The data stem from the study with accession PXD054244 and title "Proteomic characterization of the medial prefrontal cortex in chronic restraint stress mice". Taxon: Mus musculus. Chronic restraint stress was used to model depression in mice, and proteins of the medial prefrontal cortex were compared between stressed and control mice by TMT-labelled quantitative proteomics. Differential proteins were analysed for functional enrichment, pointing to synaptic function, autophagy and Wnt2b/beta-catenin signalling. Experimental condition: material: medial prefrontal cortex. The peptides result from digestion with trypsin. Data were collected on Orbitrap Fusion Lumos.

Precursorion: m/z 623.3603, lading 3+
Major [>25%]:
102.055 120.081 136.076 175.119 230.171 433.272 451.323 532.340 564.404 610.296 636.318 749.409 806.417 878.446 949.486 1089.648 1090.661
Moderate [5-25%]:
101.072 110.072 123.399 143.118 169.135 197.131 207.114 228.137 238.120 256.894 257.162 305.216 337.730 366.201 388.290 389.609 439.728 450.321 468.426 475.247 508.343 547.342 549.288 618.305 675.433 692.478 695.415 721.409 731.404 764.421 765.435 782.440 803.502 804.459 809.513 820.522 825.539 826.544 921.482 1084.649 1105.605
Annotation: y1 +K(+304.21) (451.323), y2 +L (564.404), y5 +GAQ (820.522), b2 +(+304.21)-ED (549.288), b3 +S (636.318), b4 +I (749.409), b5 +E (878.446), b6 +A (949.486), y3-NH3 (675.433), y5-NH3 (803.502), b3-H2O (618.305), a4 (721.409), int. AVG (228.137), imm. Q (101.072), imm. E (102.055), intact tag (305.216)
Candidate peptides:
1) (+304.21)-EDSIEAVGAQLK(+304.21) (confident, 99%)
Chemical formula: C69[13C]14H140N16[15N]4O27 | Theoretical neutral mass: 1867.0548 Da | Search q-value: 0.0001 | Protein: Phosphatidylinositol 3-kinase regulatory subunit beta (Pik3r2, O08908) | Location: 430-441 | Species: Mus musculus | Observed mass: 1867.059 Da